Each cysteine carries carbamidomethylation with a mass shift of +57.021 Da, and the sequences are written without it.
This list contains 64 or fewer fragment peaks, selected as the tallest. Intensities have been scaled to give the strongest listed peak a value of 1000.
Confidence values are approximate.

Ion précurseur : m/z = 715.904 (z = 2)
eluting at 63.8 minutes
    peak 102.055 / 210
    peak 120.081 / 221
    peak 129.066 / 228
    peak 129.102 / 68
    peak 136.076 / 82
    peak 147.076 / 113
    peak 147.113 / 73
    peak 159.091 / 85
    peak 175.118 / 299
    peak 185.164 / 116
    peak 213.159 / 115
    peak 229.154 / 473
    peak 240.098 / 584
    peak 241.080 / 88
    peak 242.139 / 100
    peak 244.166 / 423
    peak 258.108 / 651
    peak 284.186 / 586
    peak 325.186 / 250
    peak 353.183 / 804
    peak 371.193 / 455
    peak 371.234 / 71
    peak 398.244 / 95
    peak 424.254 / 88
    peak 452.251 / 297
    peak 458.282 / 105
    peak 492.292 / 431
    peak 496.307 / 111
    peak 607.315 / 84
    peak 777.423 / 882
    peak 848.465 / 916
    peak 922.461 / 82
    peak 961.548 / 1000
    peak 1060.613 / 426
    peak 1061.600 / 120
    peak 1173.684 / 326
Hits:
- EQLVLAGLDAFVR | very high, 99%
Mods: none | Theoretical neutral mass: 1429.7929 Da | From protein: Probable nicotinate-nucleotide pyrophosphorylase [carboxylating] (nadC, Q1D3Z3) | Protein positions: 45-57 | Precursor neutral mass: 1429.793 Da | Order taken from the database: E1-Q2, G7-L8, A10-V12
Peak identities: 102.055 (a1), 120.081 (immonium F), 129.066 (int(AG)), 175.118 (y1), 185.164 (int(LV-CO)), 213.159 (int(LV)), 240.098 (b2-H2O), 241.080 (b2-NH3), 258.108 (b2), 353.183 (b3-H2O), 371.193 (b3), 452.251 (b4-H2O), 492.292 (y4), 607.315 (y5), 777.423 (y7), 848.465 (y8), 961.548 (y9), 1060.613 (y10), 1173.684 (y11)

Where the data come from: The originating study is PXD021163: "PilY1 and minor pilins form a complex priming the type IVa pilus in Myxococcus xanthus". Sample source (organism): Myxococcus xanthus DK 1622. The sample: strain: DK1622 derivative. Enzymatic digestion was performed using trypsin. Instrument | Q Exactive.